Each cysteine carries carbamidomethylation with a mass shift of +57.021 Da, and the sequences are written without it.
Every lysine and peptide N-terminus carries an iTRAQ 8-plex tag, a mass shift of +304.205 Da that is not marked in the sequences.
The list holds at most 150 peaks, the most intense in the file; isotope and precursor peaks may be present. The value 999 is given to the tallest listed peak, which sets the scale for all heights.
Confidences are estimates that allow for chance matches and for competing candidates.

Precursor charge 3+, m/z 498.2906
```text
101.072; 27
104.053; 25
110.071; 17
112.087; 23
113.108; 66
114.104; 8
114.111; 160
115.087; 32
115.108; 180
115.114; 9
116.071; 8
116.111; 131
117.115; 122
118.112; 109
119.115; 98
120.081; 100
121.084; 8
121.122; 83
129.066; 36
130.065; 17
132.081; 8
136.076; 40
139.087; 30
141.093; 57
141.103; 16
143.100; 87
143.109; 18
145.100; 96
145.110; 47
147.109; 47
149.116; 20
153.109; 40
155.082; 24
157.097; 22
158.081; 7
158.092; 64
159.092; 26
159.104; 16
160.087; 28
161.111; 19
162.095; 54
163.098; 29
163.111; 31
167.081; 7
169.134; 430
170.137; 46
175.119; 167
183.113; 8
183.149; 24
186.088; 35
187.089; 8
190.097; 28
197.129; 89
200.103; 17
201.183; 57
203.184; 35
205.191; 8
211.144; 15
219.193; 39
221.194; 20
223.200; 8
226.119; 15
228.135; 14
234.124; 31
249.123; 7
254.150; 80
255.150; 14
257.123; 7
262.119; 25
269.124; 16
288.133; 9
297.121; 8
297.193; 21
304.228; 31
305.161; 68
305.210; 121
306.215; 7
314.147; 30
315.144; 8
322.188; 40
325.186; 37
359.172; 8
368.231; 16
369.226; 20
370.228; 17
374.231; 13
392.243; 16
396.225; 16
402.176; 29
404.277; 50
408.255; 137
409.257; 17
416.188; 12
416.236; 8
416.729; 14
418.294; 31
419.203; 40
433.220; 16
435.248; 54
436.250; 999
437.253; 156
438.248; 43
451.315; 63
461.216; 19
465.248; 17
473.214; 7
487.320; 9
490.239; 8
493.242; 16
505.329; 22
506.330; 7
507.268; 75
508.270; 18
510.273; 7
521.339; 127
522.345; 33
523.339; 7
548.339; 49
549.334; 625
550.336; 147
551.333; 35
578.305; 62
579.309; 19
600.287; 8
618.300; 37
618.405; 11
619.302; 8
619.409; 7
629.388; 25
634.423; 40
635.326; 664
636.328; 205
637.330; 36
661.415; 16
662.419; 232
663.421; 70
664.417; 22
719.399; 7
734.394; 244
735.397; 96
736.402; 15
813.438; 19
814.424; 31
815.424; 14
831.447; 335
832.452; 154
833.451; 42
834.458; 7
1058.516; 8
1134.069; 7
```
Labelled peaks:
  101.07 internal GA-CO
  104.05 imm M
  112.09 imm R-NH3
  113.11 reporter ion
  114.10 reporter ion
  114.11 reporter ion
  115.11 reporter ion
  115.11 reporter ion
  116.11 reporter ion
  117.12 reporter ion
  118.11 reporter ion
  119.12 reporter ion
  121.12 reporter ion
  129.07 internal GA
  157.10 internal VG
  158.09 y1-NH3
  169.13 internal PV-CO
  170.14 internal PV-CO M+1
  175.12 y1
  183.15 internal LP-CO
  186.09 internal AN
  187.09 internal AN M+1
  197.13 internal PV
  200.10 internal GAA
  211.14 internal LP
  228.14 internal VGA
  234.12 internal NF-CO
  254.15 internal PVG
  257.12 internal AAN
  262.12 internal NF
  305.16 y2-NH3
  314.15 internal GAAN
  322.19 y2
  325.19 internal PVGA
  396.23 internal PVGAA
  408.26 a1
  409.26 a1 M+1
  419.20 y3-NH3
  436.25 b1
  437.25 b1 M+1
  490.24 y4-NH3
  507.27 y4
  508.27 y4 M+1
  521.34 a2
  522.35 a2 M+1
  549.33 b2
  550.34 b2 M+1
  578.31 y5
  579.31 y5 M+1
  618.30 y6-NH3
  619.30 y6-NH3 M+1
  634.42 a3
  635.33 y6
  636.33 y6 M+1
  637.33 y6 M+2
  662.42 b3
  663.42 b3 M+1
  734.39 y7
  735.40 y7 M+1
  736.40 y7 M+2
  814.42 y8-NH3
  815.42 y8-NH3 M+1
  831.45 y8
  832.45 y8 M+1
  833.45 y8 M+2
  834.46 y8 M+3
Interpretation: MILPVGAANFR - 99%
Monoisotopic mass: 1491.8539 Da | Mass error: -2.6 ppm | Cleavages seen: 9 of 10 | Protein: Alpha-enolase (ENO1, P06733) | Protein's organism: Homo sapiens | Neutral mass: 1491.850 Da | Order not fixed by the main ion series: A8-N9

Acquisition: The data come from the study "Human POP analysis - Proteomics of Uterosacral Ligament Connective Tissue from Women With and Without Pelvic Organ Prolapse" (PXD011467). Sample: Homo sapiens. Tissue ground in liquid nitrogen, extracted in SDS/DTT/Tris buffer at 95 °C with sonication, tryptic digestion, iTRAQ labelling, LC-MS/MS on a Q Exactive. Experimental condition: material: uterosacral ligament connective tissue. Digestion enzyme: trypsin. The measurements were made on Q Exactive.